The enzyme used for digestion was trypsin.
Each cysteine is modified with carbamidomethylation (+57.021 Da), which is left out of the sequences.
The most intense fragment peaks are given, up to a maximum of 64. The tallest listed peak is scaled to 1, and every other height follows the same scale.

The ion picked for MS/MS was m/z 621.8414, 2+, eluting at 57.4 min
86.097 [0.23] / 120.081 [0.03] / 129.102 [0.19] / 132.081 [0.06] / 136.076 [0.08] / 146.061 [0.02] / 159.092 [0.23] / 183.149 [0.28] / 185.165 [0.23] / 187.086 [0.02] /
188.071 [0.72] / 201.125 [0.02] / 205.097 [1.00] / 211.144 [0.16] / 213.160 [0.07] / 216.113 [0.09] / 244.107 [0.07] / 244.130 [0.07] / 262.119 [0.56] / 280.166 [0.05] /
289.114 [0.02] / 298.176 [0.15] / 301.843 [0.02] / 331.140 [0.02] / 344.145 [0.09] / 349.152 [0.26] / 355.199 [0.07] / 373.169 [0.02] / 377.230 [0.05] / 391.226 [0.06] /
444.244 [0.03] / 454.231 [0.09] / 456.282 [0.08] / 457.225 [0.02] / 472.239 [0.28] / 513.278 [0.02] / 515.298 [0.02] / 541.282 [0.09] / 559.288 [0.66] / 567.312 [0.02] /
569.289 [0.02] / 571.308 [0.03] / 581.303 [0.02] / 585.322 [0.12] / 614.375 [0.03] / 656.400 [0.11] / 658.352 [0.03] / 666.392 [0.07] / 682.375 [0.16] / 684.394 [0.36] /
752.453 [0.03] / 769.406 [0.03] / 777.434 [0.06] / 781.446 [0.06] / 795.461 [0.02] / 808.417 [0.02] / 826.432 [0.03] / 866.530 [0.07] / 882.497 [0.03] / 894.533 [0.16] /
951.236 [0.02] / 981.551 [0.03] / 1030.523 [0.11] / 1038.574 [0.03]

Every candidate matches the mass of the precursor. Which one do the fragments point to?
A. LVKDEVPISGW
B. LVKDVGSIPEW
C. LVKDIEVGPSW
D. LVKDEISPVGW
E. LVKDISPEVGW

Choose A, LVKDEVPISGW. Number of matched b and y ions: 15 for A, 5 for B, 5 for C, 10 for D and 10 for E.

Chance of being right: 0.99
Fragment ions:
imm L/I: 86.097
imm W: 159.092
internal PI-CO: 183.149
a(2)+: 185.165
y(1)-H2O+: 187.086
internal IS: 201.125
y(1)+: 205.097
internal PI: 211.144
b(2)+: 213.160
y(2)-H2O+: 244.107
internal KD: 244.130
y(2)+: 262.119
internal PIS-H2O: 280.166
internal PIS: 298.176
y(3)-H2O+: 331.140
internal DEV: 344.145
y(3)+: 349.152
internal PISG: 355.199
internal KDE: 373.169
b(7)++: 391.226
b(4)+: 456.282
internal VKDE: 472.239
y(5)-H2O+: 541.282
y(5)+: 559.288
b(5)-H2O+: 567.312
b(5)+: 585.322
a(6)+: 656.400
y(6)+: 658.352
b(6)+: 684.394
b(7)+: 781.446
a(8)+: 866.530
b(8)+: 894.533
b(9)+: 981.551
y(9)+: 1030.523
b(10)+: 1038.574